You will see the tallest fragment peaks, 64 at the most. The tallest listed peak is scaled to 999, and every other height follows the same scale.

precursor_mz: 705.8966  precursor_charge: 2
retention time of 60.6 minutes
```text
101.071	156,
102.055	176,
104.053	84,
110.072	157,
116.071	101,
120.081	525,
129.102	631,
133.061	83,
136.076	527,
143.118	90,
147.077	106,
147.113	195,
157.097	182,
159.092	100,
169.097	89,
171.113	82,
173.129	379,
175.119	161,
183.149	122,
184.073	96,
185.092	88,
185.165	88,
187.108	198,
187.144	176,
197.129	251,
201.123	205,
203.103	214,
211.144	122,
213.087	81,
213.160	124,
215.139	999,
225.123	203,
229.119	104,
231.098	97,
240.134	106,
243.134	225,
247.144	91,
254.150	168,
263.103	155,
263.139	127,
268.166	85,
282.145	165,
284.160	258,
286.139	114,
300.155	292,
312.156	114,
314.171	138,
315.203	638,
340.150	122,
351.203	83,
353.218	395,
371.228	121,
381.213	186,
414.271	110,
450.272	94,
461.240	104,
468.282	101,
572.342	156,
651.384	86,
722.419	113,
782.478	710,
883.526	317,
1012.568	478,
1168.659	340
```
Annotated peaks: 215.139 [a2]; 782.478 [y8]; 315.203 [y3]; 129.102 [y1-18]; 1012.568 [y10]; 1168.659 [y12]; 883.526 [y9]; 300.155 [b3]; 197.129 [internal VP]; 243.134 [b2]; 203.103 [internal ET-28]; 201.123 [y2-17]; 225.123 [b2-18]; 147.113 [y1]; 381.213 [b4-18]; 157.097 [internal GV]; 102.055 [a1]; 282.145 [b3-18]; 572.342 [y6]; 211.144 [internal PI]; 183.149 [internal PI-28]; 371.228 [internal IGTV]; 286.139 [internal GVE]; 414.271 [y4]; 229.119 [internal VE]; 468.282 [internal PIGTV]; 231.098 [internal ET]; 143.118 [internal IG-28]; 169.097 [internal PA]; 268.166 [internal PIG]; 171.113 [internal IG]; 213.087 [internal ET-18]
Potential peptides:
1. EIGVETPIGTVPAK (prob. 99%)
Molecular formula: C63H107N15O21 | Precursor error: +1.5 ppm | Matched intensity: 60% | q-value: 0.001 | Source protein: Phosphoenolpyruvate carboxykinase [GTP] (pck-2, O02286) | Residues: 580-593 | Species: Caenorhabditis elegans | Neutral mass: 1409.779 Da | Termini: one end was not made by the enzyme | Residues the ladder does not order: E1-I2, P7-I8, G9-T10, P12-A13

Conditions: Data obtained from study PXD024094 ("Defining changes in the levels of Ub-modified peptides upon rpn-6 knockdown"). Organism: Caenorhabditis elegans. Study of how proteasome loss changes ubiquitinated peptides in young adult Caenorhabditis elegans. Day-5 adult worms were fed control vector RNAi or rpn-6 RNAi, and diGly-modified peptides were enriched and quantified label-free. Conditions of this sample: material: whole worms; genotype: wild type; time: day 5 of adulthood; extract: diGly (K-ε-GG) peptide enrichment; treatment: vector RNAi (control). The peptides come from proteins digested with trypsin. Fragment spectra were generated by HCD and measured on Q Exactive HF.